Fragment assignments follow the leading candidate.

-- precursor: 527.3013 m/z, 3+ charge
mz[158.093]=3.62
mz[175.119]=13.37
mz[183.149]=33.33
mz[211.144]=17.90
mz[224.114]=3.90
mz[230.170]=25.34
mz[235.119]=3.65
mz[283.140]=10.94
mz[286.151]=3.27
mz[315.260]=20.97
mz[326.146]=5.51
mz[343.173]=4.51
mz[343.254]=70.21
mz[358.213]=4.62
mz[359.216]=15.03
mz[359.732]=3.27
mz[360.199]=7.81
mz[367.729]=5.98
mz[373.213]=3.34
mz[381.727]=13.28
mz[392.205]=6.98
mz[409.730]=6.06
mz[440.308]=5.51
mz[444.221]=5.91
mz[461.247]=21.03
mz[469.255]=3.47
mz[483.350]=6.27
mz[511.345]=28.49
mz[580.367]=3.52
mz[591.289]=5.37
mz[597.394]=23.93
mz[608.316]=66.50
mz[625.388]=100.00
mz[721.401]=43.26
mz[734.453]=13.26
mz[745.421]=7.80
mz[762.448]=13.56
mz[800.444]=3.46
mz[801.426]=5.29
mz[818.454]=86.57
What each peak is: 625.388 (b(4)), 818.454 (y(7)), 343.254 (b(1)), 608.316 (y(5)), 721.401 (y(6)), 183.149 (internal PL-CO), 511.345 (b(3)), 230.170 (intact tag), 597.394 (a(4)), 461.247 (y(4)), 315.260 (a(1)), 211.144 (internal PL), 762.448 (b(5)), 175.119 (y(1)), 381.727 (b(5)^2), 734.453 (a(5)), 283.140 (internal PAN), 360.199 (y(3)), 745.421 (b(5)-NH3), 483.350 (a(3)), 409.730 (y(7)^2), 444.221 (y(4)-NH3), 440.308 (b(2)), 591.289 (y(5)-NH3), 801.426 (y(7)-NH3), 358.213 (internal PLF), 343.173 (y(3)-NH3), 235.119 (internal HP), 158.093 (y(1)-NH3), 469.255 (y(8)-H2O^2), 800.444 (y(7)-H2O), 373.213 (b(5)-NH3^2), 286.151 (y(2)-NH3)
Match: (+229.16)-LPANHPLFTGQR
Estimated confidence: 99%
Could also be: none found
Modifications: a TMT 6/10/11-plex tag on the N-terminus; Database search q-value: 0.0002; Protein: V-type proton ATPase catalytic subunit A isoform 1 (Vha68-1, P48602); Organism: Drosophila melanogaster; Measured neutral mass: 1578.882 Da; Residues the ladder does not order: G10-Q11

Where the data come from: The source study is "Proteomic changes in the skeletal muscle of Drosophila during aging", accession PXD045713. The sample derives from Drosophila melanogaster. The sample: run type: fraction series; strain: w1118; material: thorax (skeletal muscle), male; mixed conditions: age 1 week and 8 weeks; fraction: 8. The protease here was trypsin. Note that the data were acquired on Orbitrap Fusion with HCD fragmentation.